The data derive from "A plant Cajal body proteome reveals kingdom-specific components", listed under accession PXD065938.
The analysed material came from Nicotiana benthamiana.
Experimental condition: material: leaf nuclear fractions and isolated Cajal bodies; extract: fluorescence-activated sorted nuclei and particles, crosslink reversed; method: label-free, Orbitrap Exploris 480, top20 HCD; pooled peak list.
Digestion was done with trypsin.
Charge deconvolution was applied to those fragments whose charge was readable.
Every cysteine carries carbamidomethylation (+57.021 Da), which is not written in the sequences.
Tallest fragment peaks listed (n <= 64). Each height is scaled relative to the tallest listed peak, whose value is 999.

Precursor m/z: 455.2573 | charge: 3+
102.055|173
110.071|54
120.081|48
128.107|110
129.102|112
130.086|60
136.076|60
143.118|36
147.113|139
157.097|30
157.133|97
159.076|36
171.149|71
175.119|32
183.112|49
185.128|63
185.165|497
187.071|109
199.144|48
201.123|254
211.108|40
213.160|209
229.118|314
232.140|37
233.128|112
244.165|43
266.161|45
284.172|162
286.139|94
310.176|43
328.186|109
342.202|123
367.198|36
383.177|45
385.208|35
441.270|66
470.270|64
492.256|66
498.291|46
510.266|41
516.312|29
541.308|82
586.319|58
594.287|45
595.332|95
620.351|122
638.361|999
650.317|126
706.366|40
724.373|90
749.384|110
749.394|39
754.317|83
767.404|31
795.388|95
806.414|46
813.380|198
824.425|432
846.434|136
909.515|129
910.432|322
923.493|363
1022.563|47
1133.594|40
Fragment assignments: y1 +K at 147.113 | y2 +H at 284.172 | y4 +SV at 470.270 | y5 +A at 541.308 | y6 +P at 638.361 | y7 +E at 767.404 | y8 +G at 824.425 | y9 +V at 923.493 | y10 +V at 1022.563 | b2 +IV at 213.160 | b3 +E at 342.202 | b4 +V at 441.270 | y1-18 at 129.102 | y1-17 at 130.086 | y2-18 at 266.161 | y6-18 at 620.351 | y7-18 at 749.394 | y8-18 at 806.414 | y11-18 at 1133.594 | a2 at 185.165 | VG internal at 157.097 | AS internal at 159.076 | VV-28 internal at 171.149 | GE internal at 187.071 | VV internal at 199.144 | VE-28 internal at 201.123 | VE-18 internal at 211.108 | VE internal at 229.118 | VGE internal at 286.139 | VEV-18 internal at 310.176 | VEV internal at 328.186 | EVVG internal at 385.208 | PASVH internal at 492.256 | immonium E at 102.055 | immonium H at 110.071
ID: IVEVVGEPASVHK 0.99
Formula: C61H102N16O19
Monoisotopic mass: 1362.7507 Da
Precursor error: -0.5 ppm
Explained intensity: 68%
Backbone bonds with an ion: 10 of 12
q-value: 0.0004
Observed mass: 1362.750 Da